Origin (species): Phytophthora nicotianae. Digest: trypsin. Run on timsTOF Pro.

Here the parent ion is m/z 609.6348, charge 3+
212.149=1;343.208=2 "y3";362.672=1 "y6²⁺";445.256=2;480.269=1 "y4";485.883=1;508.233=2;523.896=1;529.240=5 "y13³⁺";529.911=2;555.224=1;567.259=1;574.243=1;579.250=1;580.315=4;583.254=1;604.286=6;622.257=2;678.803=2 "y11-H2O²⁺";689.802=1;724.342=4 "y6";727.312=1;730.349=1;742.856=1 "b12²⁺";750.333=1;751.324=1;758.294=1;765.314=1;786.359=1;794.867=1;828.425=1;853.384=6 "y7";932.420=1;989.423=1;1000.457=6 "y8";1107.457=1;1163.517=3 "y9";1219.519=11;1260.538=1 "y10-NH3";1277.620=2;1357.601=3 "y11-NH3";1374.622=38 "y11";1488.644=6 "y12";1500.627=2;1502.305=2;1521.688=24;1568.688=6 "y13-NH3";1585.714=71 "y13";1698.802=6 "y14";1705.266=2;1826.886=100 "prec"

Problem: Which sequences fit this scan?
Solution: {"KIPNPNYFEDEHPAR": "99%"}